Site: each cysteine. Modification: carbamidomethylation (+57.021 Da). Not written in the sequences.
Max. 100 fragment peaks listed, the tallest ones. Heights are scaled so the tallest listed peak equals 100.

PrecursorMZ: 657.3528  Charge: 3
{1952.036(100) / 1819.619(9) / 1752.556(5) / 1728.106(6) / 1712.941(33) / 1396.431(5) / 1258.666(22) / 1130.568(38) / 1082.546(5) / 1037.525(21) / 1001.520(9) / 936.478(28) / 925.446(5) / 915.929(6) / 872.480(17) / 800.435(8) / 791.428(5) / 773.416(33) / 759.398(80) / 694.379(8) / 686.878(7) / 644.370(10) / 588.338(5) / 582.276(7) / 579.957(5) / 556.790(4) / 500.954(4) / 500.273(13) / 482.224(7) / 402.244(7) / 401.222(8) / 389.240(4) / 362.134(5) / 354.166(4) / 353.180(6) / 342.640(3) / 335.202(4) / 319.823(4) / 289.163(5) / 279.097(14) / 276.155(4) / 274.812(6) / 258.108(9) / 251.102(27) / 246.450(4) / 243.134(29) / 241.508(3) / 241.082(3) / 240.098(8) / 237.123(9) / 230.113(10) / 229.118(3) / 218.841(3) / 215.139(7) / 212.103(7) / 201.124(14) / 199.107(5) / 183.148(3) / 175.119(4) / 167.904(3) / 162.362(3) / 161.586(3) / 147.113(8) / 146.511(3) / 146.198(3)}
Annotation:
y1	147.113
y2	276.155
y3	389.240
y5	588.338
y7	759.398
y8	872.480
y9	1001.520
y10	1130.568
y11	1258.666
y14^2	800.435
y15	1712.941
b2	258.108
y4-NH3	500.273
y10-H2O^2	556.790
y14-H2O^2	791.428
b2-H2O	240.098
b2-NH3	241.082
b3-H2O	353.180
b3-NH3	354.166
b4-H2O	482.224
b5-NH3	582.276
b6-H2O	694.379
a2	230.113
EV-CO internal	201.124
EI-CO internal	215.139
EV internal	229.118
EI internal	243.134
Interpretation: QEIEVLKEEIGNAQLEK 0.99
Formula: C85H144N22O31 | Theoretical neutral mass: 1969.0368 Da | Cleavages seen: 11 of 16 | Source protein: Kinectin (Ktn1, Q61595) | Position in protein: 839-855 | Observed mass: 1969.037 Da

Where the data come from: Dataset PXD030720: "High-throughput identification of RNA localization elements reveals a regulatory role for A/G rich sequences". Origin (species): Mus musculus. Recorded for this sample: material: RNA pull-down eluate from differentiated neuronal cell lysate; extract: desthiobiotinylated RNA affinity purification. Proteins were subjected to digestion with trypsin. Spectra were acquired on Q Exactive HF. Fragments with a clear isotope pattern were recalculated as singly charged ions.